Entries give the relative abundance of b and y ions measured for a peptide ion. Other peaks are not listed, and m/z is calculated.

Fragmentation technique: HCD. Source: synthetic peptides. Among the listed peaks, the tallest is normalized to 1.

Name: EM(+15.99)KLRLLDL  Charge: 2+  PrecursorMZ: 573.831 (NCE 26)
pic 132.102 intensité 0.10 = y1
pic 247.129 intensité 0.40 = y2
pic 277.085 intensité 0.18 = b2
pic 360.213 intensité 0.06 = y3
pic 394.228 intensité 0.03 = b6²⁺
pic 435.792 intensité 0.13 = y7²⁺
pic 450.770 intensité 0.27 = b7²⁺
pic 473.297 intensité 0.02 = y4
pic 508.284 intensité 1.00 = b8²⁺
pic 509.310 intensité 0.48 = y8²⁺
pic 518.264 intensité 0.06 = b4
pic 629.398 intensité 0.34 = y5
pic 674.365 intensité 0.06 = b5
pic 742.482 intensité 0.43 = y6
pic 787.449 intensité 0.07 = b6
pic 870.577 intensité 0.58 = y7
pic 900.534 intensité 0.13 = b7
pic 1015.560 intensité 0.09 = b8

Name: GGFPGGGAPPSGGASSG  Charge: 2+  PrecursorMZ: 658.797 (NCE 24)
pic 163.071 intensité 0.12 = y2
pic 250.103 intensité 0.08 = y3
pic 262.119 intensité 0.10 = b3
pic 359.171 intensité 0.03 = b4
pic 416.193 intensité 0.04 = b5
pic 435.183 intensité 0.02 = y6
pic 473.214 intensité 0.04 = b6
pic 530.236 intensité 0.04 = b7
pic 601.273 intensité 0.59 = b8
pic 619.268 intensité 0.06 = y8
pic 698.326 intensité 0.08 = b9
pic 716.321 intensité 1.00 = y9
pic 787.358 intensité 0.04 = y10
pic 844.380 intensité 0.02 = y11
pic 882.410 intensité 0.03 = b11
pic 901.401 intensité 0.02 = y12
pic 939.432 intensité 0.02 = b12
pic 958.422 intensité 0.03 = y13
pic 996.453 intensité 0.05 = b13
pic 1055.475 intensité 0.28 = y14
pic 1067.490 intensité 0.11 = b14
pic 1154.522 intensité 0.06 = b15

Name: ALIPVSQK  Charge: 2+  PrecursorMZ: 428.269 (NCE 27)
pic 185.128 intensité 0.32 = b2
pic 275.171 intensité 0.02 = y2
pic 279.666 intensité 0.15 = y5²⁺
pic 298.213 intensité 0.05 = b3
pic 336.208 intensité 0.07 = y6²⁺
pic 362.203 intensité 0.11 = y3
pic 461.272 intensité 0.03 = y4
pic 558.325 intensité 1.00 = y5
pic 671.409 intensité 0.17 = y6

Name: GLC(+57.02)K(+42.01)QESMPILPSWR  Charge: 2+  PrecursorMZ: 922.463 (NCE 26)
pic 175.119 intensité 0.04 = y1
pic 331.143 intensité 0.10 = b3
pic 361.198 intensité 0.03 = y2
pic 448.230 intensité 0.04 = y3
pic 501.249 intensité 0.05 = b4
pic 545.283 intensité 1.00 = y4
pic 629.308 intensité 0.05 = b5
pic 658.367 intensité 0.23 = y5
pic 758.350 intensité 0.07 = b6
pic 837.411 intensité 0.03 = y13²⁺
pic 845.382 intensité 0.04 = b7
pic 868.504 intensité 0.82 = y7
pic 976.423 intensité 0.14 = b8
pic 999.544 intensité 0.14 = y8
pic 1086.576 intensité 0.23 = y9
pic 1186.559 intensité 0.05 = b10
pic 1215.619 intensité 0.25 = y10
pic 1299.644 intensité 0.09 = b11
pic 1343.678 intensité 0.18 = y11
pic 1513.783 intensité 0.04 = y12

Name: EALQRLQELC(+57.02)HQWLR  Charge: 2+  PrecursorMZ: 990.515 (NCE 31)
pic 175.119 intensité 0.73 = y1
pic 201.087 intensité 0.08 = b2
pic 288.203 intensité 0.11 = y2
pic 314.171 intensité 0.04 = b3
pic 442.230 intensité 0.06 = b4
pic 474.282 intensité 0.15 = y3
pic 598.331 intensité 0.24 = b5
pic 602.341 intensité 0.15 = y4
pic 689.848 intensité 0.14 = b11²⁺
pic 711.415 intensité 0.08 = b6
pic 739.400 intensité 0.14 = y5
pic 753.878 intensité 0.39 = b12²⁺
pic 833.933 intensité 0.08 = y12²⁺
pic 839.473 intensité 0.07 = b7
pic 846.917 intensité 0.24 = b13²⁺
pic 899.430 intensité 0.20 = y6
pic 903.459 intensité 0.21 = b14²⁺
pic 925.994 intensité 1.00 = y14²⁺
pic 968.516 intensité 0.46 = b8
pic 1012.515 intensité 0.44 = y7
pic 1081.600 intensité 0.10 = b9
pic 1141.557 intensité 0.20 = y8
pic 1241.631 intensité 0.13 = b10
pic 1269.616 intensité 0.30 = y9
pic 1378.690 intensité 0.13 = b11
pic 1382.700 intensité 0.25 = y10
pic 1506.748 intensité 0.11 = b12
pic 1805.911 intensité 0.23 = b14

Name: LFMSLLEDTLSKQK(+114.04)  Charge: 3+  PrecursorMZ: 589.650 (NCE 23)
pic 261.160 intensité 0.38 = b2
pic 359.216 intensité 0.01 = y5²⁺
pic 389.214 intensité 0.03 = y2
pic 392.200 intensité 0.03 = b3
pic 409.740 intensité 0.01 = y6²⁺
pic 467.254 intensité 0.02 = y7²⁺
pic 479.232 intensité 0.01 = b4
pic 517.309 intensité 0.09 = y3
pic 531.775 intensité 0.03 = y8²⁺
pic 588.317 intensité 0.08 = y9²⁺
pic 592.316 intensité 0.03 = b5
pic 604.341 intensité 0.24 = y4
pic 644.859 intensité 0.05 = y10²⁺
pic 688.375 intensité 0.21 = y11²⁺
pic 705.400 intensité 0.03 = b6
pic 717.425 intensité 0.08 = y5
pic 753.895 intensité 1.00 = y12²⁺
pic 827.429 intensité 0.21 = y13²⁺
pic 834.443 intensité 0.01 = b7
pic 933.500 intensité 0.04 = y7
pic 949.470 intensité 0.03 = b8
pic 1050.518 intensité 0.05 = b9
pic 1062.543 intensité 0.03 = y8

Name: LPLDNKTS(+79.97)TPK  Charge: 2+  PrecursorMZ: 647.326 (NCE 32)
pic 147.113 intensité 0.16 = y1
pic 211.144 intensité 0.99 = b2
pic 244.166 intensité 1.00 = y2
pic 324.228 intensité 0.14 = b3
pic 345.213 intensité 0.08 = y3
pic 439.255 intensité 0.28 = b4
pic 553.298 intensité 0.10 = b5
pic 590.784 intensité 0.76 = y10²⁺
pic 681.393 intensité 0.15 = b6
pic 782.441 intensité 0.11 = b7
pic 970.424 intensité 0.32 = y8
pic 1083.508 intensité 0.30 = y9
pic 1180.561 intensité 0.11 = y10

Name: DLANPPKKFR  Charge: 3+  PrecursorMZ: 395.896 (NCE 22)
pic 229.118 intensité 0.08 = b2
pic 386.745 intensité 0.28 = y6²⁺
pic 443.767 intensité 0.09 = y7²⁺
pic 479.285 intensité 1.00 = y8²⁺
pic 535.827 intensité 0.03 = y9²⁺
pic 675.430 intensité 0.02 = y5
pic 772.483 intensité 0.03 = y6

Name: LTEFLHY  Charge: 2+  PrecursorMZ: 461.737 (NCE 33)
pic 182.081 intensité 0.12 = y1
pic 215.139 intensité 0.20 = b2
pic 319.140 intensité 1.00 = y2
pic 432.224 intensité 0.16 = y3
pic 491.250 intensité 0.05 = b4
pic 579.293 intensité 0.19 = y4
pic 708.335 intensité 0.30 = y5
pic 809.383 intensité 0.35 = y6

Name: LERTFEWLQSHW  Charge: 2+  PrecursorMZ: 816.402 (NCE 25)
pic 205.097 intensité 0.08 = y1
pic 243.134 intensité 0.05 = b2
pic 342.156 intensité 0.76 = y2
pic 399.235 intensité 0.10 = b3
pic 429.188 intensité 0.54 = y3
pic 481.740 intensité 0.03 = b7²⁺
pic 500.283 intensité 0.03 = b4
pic 538.282 intensité 0.06 = b8²⁺
pic 557.247 intensité 0.22 = y4
pic 602.311 intensité 0.08 = b9²⁺
pic 645.828 intensité 0.10 = b10²⁺
pic 647.351 intensité 0.06 = b5
pic 670.331 intensité 0.19 = y5
pic 695.339 intensité 0.21 = y10²⁺
pic 714.357 intensité 1.00 = b11²⁺
pic 759.860 intensité 0.03 = y11²⁺
pic 776.394 intensité 0.30 = b6
pic 856.410 intensité 0.18 = y6
pic 962.473 intensité 0.22 = b7
pic 1075.557 intensité 0.30 = b8
pic 1132.521 intensité 0.03 = y8
pic 1203.616 intensité 0.45 = b9
pic 1233.569 intensité 0.03 = y9
pic 1290.648 intensité 0.51 = b10
pic 1427.707 intensité 0.05 = b11

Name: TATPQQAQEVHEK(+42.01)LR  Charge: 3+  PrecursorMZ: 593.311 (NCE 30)
pic 173.092 intensité 0.33 = b2
pic 175.119 intensité 0.02 = y1
pic 274.140 intensité 0.10 = b3
pic 362.709 intensité 0.09 = y5²⁺
pic 412.243 intensité 0.08 = y6²⁺
pic 458.309 intensité 0.04 = y3
pic 476.764 intensité 0.02 = y7²⁺
pic 540.793 intensité 0.04 = y8²⁺
pic 576.312 intensité 0.18 = y9²⁺
pic 640.341 intensité 0.20 = y10²⁺
pic 704.371 intensité 0.15 = y11²⁺
pic 724.410 intensité 0.16 = y5
pic 752.897 intensité 1.00 = y12²⁺
pic 803.421 intensité 0.24 = y13²⁺
pic 823.478 intensité 0.07 = y6
pic 952.521 intensité 0.07 = y7
pic 1080.580 intensité 0.05 = y8
pic 1151.617 intensité 0.07 = y9
pic 1279.675 intensité 0.06 = y10

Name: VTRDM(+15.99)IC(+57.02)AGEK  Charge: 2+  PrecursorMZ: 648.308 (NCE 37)
pic 147.113 intensité 1.00 = y1
pic 201.123 intensité 0.10 = b2
pic 276.155 intensité 0.18 = y2
pic 310.147 intensité 0.02 = b5²⁺
pic 333.177 intensité 0.57 = y3
pic 357.224 intensité 0.11 = b3
pic 404.214 intensité 0.36 = y4
pic 446.704 intensité 0.02 = b7²⁺
pic 472.251 intensité 0.27 = b4
pic 564.245 intensité 0.26 = y5
pic 619.287 intensité 0.23 = b5
pic 677.329 intensité 0.09 = y6
pic 732.371 intensité 0.25 = b6
pic 892.402 intensité 0.15 = b7
pic 939.391 intensité 0.03 = y8
pic 963.439 intensité 0.08 = b8
pic 1020.460 intensité 0.21 = b9
pic 1149.503 intensité 0.08 = b10

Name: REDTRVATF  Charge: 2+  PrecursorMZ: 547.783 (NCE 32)
pic 166.086 intensité 0.14 = y1
pic 267.134 intensité 0.19 = y2
pic 286.151 intensité 0.05 = b2
pic 329.667 intensité 0.18 = b5²⁺
pic 338.171 intensité 0.01 = y3
pic 379.201 intensité 0.05 = b6²⁺
pic 401.178 intensité 0.97 = b3
pic 414.720 intensité 0.10 = b7²⁺
pic 465.244 intensité 0.18 = b8²⁺
pic 502.226 intensité 0.03 = b4
pic 593.341 intensité 0.03 = y5
pic 658.327 intensité 0.01 = b5
pic 694.388 intensité 1.00 = y6
pic 809.415 intensité 0.10 = y7
pic 938.458 intensité 0.13 = y8